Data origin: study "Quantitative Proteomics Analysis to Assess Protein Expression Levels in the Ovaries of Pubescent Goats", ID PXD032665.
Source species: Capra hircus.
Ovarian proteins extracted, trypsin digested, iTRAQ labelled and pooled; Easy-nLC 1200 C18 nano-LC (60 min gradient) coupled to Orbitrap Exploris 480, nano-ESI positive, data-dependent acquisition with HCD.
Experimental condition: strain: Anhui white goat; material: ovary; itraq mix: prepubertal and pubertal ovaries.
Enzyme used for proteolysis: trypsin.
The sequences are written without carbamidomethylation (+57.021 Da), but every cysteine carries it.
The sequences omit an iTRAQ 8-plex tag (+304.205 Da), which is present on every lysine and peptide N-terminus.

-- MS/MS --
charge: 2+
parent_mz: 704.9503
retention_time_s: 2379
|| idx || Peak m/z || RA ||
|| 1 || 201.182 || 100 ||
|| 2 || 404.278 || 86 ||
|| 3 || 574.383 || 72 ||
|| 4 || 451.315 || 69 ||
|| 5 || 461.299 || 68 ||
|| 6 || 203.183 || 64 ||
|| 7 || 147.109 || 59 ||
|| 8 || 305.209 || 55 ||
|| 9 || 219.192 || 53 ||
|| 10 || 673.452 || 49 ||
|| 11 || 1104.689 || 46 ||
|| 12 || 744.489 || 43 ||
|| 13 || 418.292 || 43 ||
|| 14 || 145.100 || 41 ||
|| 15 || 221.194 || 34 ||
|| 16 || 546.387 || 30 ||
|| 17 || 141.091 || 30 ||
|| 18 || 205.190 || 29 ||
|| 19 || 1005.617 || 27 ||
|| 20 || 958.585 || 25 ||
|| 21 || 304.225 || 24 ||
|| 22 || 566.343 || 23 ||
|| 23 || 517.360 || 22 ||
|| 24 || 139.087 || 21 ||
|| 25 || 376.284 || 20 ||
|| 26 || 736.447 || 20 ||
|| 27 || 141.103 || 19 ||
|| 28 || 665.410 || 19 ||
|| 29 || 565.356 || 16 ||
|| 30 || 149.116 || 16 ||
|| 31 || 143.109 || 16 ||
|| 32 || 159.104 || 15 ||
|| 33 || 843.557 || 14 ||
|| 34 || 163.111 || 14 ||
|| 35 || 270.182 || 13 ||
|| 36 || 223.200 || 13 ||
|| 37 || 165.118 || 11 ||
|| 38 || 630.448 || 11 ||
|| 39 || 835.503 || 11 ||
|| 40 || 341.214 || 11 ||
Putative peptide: VGLVAVDK [tentative, 50%]; alternatively VGIVAVDK [tentative, 50%]
Neutral mass: 1407.886 Da
Assignments, taking the likeliest candidate:
mz,ion
451.32,y(1)
566.34,y(2)
665.41,y(3)
736.45,y(4)
1005.62,y(7)
404.28,b(1)
461.30,b(2)
574.38,b(3)
673.45,b(4)
744.49,b(5)
843.56,b(6)
958.59,b(7)
376.28,a(1)
546.39,a(3)
270.18,int(GLV)
341.21,int(GLVA)
305.21,cleaved tag